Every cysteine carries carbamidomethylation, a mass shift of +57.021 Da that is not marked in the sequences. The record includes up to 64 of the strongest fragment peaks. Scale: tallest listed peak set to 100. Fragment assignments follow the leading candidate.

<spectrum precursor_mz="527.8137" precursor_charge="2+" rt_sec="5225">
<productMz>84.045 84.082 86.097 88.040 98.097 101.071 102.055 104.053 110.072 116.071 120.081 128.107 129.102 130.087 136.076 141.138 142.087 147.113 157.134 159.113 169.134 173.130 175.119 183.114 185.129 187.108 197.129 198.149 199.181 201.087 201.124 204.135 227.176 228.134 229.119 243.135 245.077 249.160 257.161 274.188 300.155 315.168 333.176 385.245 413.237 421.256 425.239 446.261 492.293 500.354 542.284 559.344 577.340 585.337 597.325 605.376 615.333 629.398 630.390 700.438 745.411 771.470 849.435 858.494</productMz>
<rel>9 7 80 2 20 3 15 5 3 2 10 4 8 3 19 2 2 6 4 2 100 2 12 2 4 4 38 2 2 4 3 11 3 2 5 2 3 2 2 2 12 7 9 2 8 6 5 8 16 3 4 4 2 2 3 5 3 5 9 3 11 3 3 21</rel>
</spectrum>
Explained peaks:
- 147.113: y1 +K
- 204.135: y2 +G
- 333.176: y3 +E
- 446.261: y4 +L
- 559.344: y5 +L
- 745.411: y7 +DA
- 858.494: y8 +L
- 197.129: b2 +[Delta:H(2)C(2)]-AV
- 425.239: b4 +LD
- 129.102: y1-H2O
- 130.087: y1-NH3
- 187.108: y2-NH3
- 315.168: y3-H2O
- 169.134: a2
- 157.134: internal AL-CO
- 185.129: internal AL
- 199.181: internal LL-CO
- 201.124: internal LD-CO
- 227.176: internal LL
- 229.119: internal LD
- 243.135: internal LE
- 300.155: internal LDA
- 413.237: internal LDAL
- 84.045: Imm-E-H2O
- 84.082: Imm-K-NH3
- 86.097: Imm-L/I
- 88.040: Imm-D
- 102.055: Imm-E
Proposed peptide: [Delta:H(2)C(2)]-AVLDALLEGK, probability 0.85
Explained intensity: 70% | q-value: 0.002 | Stretches of unproven order: A1-V2

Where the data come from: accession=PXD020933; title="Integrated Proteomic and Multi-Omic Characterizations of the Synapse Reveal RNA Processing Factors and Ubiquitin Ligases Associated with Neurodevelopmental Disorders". The study's record names Homo sapiens and Mus musculus. Recorded for this sample: strain: hiPSC-derived induced neurons; material: induced neurons; time: 3 weeks; extract: postsynaptic density fraction. Proteins were proteolysed with trypsin. Tandem mass spectra were obtained on Q Exactive by means of HCD fragmentation.